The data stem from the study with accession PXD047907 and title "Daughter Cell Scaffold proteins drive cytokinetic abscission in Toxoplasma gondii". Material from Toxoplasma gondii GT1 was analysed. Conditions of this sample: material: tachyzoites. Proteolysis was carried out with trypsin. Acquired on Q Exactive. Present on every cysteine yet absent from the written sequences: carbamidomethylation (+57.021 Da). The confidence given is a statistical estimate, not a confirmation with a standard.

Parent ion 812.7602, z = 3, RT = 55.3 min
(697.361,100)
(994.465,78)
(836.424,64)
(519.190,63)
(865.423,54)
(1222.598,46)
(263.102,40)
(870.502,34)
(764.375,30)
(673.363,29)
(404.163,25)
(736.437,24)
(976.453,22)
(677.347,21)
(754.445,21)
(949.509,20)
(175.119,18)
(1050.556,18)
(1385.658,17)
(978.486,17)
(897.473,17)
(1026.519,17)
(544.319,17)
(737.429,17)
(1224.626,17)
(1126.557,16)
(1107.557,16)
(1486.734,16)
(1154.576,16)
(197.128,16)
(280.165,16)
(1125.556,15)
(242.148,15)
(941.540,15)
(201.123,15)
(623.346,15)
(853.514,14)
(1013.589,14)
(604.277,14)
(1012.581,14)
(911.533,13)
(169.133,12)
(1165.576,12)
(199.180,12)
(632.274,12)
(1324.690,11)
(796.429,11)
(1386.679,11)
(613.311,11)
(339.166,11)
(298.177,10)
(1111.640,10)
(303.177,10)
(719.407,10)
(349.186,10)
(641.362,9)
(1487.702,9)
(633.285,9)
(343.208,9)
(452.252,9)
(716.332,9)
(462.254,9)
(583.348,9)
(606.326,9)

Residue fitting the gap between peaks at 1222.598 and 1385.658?
The difference is 163.060, which corresponds to tyrosine (Y), residue mass 163.063.

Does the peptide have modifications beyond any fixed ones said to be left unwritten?
No, there is none to report.

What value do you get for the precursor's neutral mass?
The calculation (m/z − 1.00728) × 3 returns 2435.259 Da.

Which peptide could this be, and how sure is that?
* QLNLATLPVTYGDTLYEQLQR	99%

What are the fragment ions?
836.424 y6 | 1222.598 y10 | 673.363 y5 | 736.437 b7-18 | 754.445 b7 | 949.509 y7 | 175.119 y1 | 1050.556 y8 | 1385.658 y11 | 544.319 y4 | 280.165 int PVT-18 | 242.148 b2 | 623.346 b6-18 | 1165.576 y9 | 339.166 b3-17 | 298.177 int PVT | 303.177 y2 | 641.362 b6 | 633.285 int PVTYGD | 452.252 b4-17

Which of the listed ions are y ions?
y1, y2, y4, y5, y6, y7, y8, y9, y10 and y11.